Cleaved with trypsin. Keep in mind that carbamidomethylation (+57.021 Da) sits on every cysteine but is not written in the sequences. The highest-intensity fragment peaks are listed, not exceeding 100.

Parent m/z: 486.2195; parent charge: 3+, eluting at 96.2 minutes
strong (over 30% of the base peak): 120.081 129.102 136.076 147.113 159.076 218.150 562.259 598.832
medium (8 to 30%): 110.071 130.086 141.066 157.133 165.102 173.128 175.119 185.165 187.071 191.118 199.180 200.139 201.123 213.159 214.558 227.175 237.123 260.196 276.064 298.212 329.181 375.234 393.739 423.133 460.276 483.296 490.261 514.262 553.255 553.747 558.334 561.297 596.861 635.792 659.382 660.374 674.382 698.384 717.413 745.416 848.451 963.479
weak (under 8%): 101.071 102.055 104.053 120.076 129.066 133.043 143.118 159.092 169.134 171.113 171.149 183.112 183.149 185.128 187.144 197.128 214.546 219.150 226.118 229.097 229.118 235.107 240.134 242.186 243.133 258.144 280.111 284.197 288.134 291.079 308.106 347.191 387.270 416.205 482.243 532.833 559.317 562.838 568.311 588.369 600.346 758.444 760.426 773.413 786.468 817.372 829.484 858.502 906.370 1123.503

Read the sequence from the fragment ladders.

The precursor at m/z 486.2195 with charge 3+ has a neutral mass of 1455.637 Da.

y ladder (C-terminus first), start = water + proton (19.018):
y1 147.113: +128.095 = K
y2 218.150: +71.037 = A
y3 347.191: +129.041 = E
y4 460.276: +113.085 = L/I
y5 588.369: +128.093 = K
y6 717.413: +129.044 = E
y7 848.451: +131.038 = M
y8 963.479: +115.028 = D
y9 1123.503: +160.024 = C(+57.02)
MH+ - last y ion: 333.14 = a gap that could be F + W

What the steps support is [333.14]CDMEKLEAK; they leave the rest open. Each L may be isoleucine.

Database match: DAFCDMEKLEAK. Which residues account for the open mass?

333.14: DAF, 333.132 by calculation
The peptide's calculated mass is 1455.637 Da.

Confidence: 99%
Peak annotations: 120.081 [imm F], 159.076 [a2], 129.102 [y1-H2O], 147.113 [y1], 218.150 [y2], 562.259 [y9^2], 963.479 [y8], 187.071 [b2], 130.086 [y1-NH3], 635.792 [y10^2], 848.451 [y7], 200.139 [y2-H2O], 201.123 [y2-NH3], 329.181 [y3-H2O], 717.413 [y6], 460.276 [y4], 423.133 [internal FCD], 553.747 [y9-NH3^2], 553.255 [y9-H2O^2], 588.369 [y5], 104.053 [imm M], 133.043 [imm C(cam)], 1123.503 [y9], 482.243 [y8^2], 347.191 [y3], 102.055 [imm E]